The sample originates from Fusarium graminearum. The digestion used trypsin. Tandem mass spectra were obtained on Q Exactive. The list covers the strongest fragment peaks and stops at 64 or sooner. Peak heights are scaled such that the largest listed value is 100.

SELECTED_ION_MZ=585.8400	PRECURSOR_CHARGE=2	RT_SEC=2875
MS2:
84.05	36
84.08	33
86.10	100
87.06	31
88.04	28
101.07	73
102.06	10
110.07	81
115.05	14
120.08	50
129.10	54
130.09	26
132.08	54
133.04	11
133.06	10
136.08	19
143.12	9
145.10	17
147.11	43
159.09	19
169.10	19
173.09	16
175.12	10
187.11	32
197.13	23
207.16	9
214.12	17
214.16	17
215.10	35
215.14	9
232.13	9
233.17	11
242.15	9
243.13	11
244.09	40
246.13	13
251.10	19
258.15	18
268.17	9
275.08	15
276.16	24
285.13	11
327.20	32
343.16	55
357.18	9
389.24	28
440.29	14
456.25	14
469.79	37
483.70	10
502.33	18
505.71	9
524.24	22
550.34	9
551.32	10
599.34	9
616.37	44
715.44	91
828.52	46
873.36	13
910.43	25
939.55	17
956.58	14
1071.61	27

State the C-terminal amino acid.
Residue: lysine (K).

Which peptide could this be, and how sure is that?
VDQIVNLLEK (high)

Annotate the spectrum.
imm(E-H2O) (84.05), imm(K-NH3) (84.08), imm(L/I) (86.10), imm(N) (87.06), imm(D) (88.04), imm(Q) (101.07), imm(E) (102.06), y1-H2O (129.10), y1-NH3 (130.09), y1 (147.11), a2 (187.11), internal VN (214.12), internal QI-CO (214.16), b2 (215.10), internal LE-CO (215.14), internal QI (242.15), internal LE (243.13), internal DQ (244.09), y2-H2O (258.15), y2 (276.16), internal IVN (327.20), b3 (343.16), internal DQI (357.18), y3 (389.24), internal IVNL (440.29), b4 (456.25), y8-H2O++ (469.79), y4 (502.33), y5-NH3 (599.34), y5 (616.37), y6 (715.44), y7 (828.52), y8-NH3 (939.55), y8 (956.58), y9 (1071.61)